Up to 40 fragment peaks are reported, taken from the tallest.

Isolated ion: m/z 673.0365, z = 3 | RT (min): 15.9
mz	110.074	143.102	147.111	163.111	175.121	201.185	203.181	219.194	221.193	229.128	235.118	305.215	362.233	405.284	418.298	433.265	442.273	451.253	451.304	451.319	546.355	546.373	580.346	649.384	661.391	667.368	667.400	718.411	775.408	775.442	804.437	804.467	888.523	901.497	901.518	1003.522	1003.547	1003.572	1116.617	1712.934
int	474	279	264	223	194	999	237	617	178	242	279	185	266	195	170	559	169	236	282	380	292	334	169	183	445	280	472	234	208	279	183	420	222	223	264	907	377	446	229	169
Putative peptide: (itraq8)-GALDGGLDIPHSEK(itraq8)
Estimated probability: 99%
PTMs: an iTRAQ 8-plex tag on the N-terminus and an iTRAQ 8-plex tag on K14
Error: -11.1 ppm
Bonds covered: 11 of 13
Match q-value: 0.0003
Observed mass: 2016.088 Da
Fragment assignments: b2 (433.265); H immonium (110.074); y3 (667.400); b4 (661.391); y1 (451.319); b8 (1003.547); b3 (546.355); prec-17^3 (667.368); int. PH (235.118); b1 (362.233); y5^2 (451.253); b5 (718.411); b9 (1116.617); y5 (901.497); b7 (888.523); a2 (405.284); y4 (804.437); y3-18 (649.384)

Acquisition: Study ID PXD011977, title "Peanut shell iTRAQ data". Sample organism: Arachis hypogaea. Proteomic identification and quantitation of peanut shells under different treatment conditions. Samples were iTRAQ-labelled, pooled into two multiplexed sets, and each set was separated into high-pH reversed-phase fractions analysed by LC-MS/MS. The sample: run type: fraction series; material: shell; extract: high-pH reversed-phase peptide fraction; itraq channels: mixed treatment conditions. The enzyme used for digestion was trypsin. What were the spectra measured on? TripleTOF 5600.